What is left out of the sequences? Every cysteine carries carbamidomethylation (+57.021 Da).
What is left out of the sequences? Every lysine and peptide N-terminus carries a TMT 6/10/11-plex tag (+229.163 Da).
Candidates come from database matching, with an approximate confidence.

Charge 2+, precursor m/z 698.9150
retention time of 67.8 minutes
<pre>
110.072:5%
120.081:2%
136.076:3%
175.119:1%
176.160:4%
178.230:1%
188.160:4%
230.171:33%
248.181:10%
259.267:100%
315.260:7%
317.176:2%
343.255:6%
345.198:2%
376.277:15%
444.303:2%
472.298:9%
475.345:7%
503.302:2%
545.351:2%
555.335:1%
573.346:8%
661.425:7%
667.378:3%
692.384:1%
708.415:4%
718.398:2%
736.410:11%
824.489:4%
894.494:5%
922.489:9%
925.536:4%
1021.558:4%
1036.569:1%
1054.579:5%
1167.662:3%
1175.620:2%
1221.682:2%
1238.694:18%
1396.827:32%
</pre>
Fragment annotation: y1+ +K 376.277; y2+ +V 475.345; y3+ +W 661.425; y4+ +Y 824.489; y5+ +T 925.536; y6+ +E 1054.579; b1+ +I 343.255; b2+ +E 472.298; b3+ +T 573.346; b4+ +Y 736.410; b5+ +W 922.489; b6+ +V 1021.558; y6-H2O+ 1036.569; b3-H2O+ 555.335; b4-H2O+ 718.398; a1+ 315.260; a2+ 444.303; a3+ 545.351; a4+ 708.415; a5+ 894.494; prec+ 1396.827; imm(Y) 136.076; whole tag 230.171
Suggested sequence: IETYWVK
Estimated probability: 0.99
PTMs: only the fixed ones; Molecular formula: C62[13C]8H107N11[15N]2O16; Explained intensity: 53%; From protein: ATP-dependent DNA helicase RecG (recG, O34942); Taxon: Bacillus subtilis; Measured neutral mass: 1395.815 Da; Residues whose order the peaks leave open: none

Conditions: The sample was prepared from Bacillus subtilis PY79. Recorded for this sample: strain: PY79; material: mature spores; extract: high pH reversed-phase peptide fraction; fraction: 6. Cleavage enzyme: trypsin. Which instrument? Orbitrap Fusion.